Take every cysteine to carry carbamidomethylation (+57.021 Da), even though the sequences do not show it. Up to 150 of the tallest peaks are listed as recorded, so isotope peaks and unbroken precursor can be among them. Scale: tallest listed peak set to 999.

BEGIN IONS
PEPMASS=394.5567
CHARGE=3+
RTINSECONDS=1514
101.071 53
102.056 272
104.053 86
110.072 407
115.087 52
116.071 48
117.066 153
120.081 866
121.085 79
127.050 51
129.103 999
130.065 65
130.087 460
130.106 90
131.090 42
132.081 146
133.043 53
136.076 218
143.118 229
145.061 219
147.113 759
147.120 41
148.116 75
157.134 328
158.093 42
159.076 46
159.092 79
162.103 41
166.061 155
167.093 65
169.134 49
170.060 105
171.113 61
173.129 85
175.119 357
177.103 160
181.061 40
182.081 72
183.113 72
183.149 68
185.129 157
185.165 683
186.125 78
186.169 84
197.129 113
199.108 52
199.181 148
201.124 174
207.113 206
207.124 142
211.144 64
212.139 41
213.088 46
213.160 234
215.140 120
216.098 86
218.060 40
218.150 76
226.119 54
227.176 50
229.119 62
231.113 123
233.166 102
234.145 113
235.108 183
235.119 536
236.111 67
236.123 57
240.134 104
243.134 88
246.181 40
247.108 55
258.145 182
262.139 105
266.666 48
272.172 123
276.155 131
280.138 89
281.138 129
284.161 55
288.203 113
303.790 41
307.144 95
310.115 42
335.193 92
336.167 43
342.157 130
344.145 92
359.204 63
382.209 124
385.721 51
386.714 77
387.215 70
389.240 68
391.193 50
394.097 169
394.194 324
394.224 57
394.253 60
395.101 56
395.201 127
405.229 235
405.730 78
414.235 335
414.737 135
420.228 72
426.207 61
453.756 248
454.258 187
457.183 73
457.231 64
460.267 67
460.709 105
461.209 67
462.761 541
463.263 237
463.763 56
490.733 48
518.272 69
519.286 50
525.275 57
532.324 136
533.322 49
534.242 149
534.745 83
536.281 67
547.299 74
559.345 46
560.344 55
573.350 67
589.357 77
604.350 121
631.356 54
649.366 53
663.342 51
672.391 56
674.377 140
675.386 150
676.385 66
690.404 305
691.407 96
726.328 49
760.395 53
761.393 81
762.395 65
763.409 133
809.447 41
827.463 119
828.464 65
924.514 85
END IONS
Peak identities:
147.11	y1 +K
276.16	y2 +E
389.24	y3 +L
589.36	y5 +SI
690.40	y6 +T
827.46	y7 +H
414.24	y7^2
924.51	y8 +P
462.76	y8^2
145.06	b2 +SG
258.15	b3 +I
453.76	b9^2
518.27	b10^2 +E
129.10	y1-H2O
130.09	y1-NH3
672.39	y6-H2O
809.45	y7-H2O
405.23	y7-H2O^2
127.05	b2-H2O
240.13	b3-H2O
117.07	a2
336.17	int. PHT
536.28	int. PHTSI
649.37	int. PHTSIL
102.06	immonium E
110.07	immonium H
130.11	y1-H2O iso1
131.09	y1-NH3 iso1
148.12	y1 iso1
405.73	y7-H2O^2 iso1
414.74	y7^2 iso1
454.26	b9^2 iso1
463.26	y8^2 iso1
463.76	y8^2 iso2
691.41	y6 iso1
828.46	y7 iso1
Match: SGIPHTSILEK, probability 0.99
Precursor error: +2.6 ppm; Bond coverage: 8 of 10; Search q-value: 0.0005; Stretches of unproven order: S1-G2, S7-I8

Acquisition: The biological source of the sample is Actinia fragacea. Conditions of this sample: extract: SDT buffer protein extract, trypsin digest. Protein cleavage by trypsin. Acquisition details: instrument Q Exactive HF, fragmentation HCD.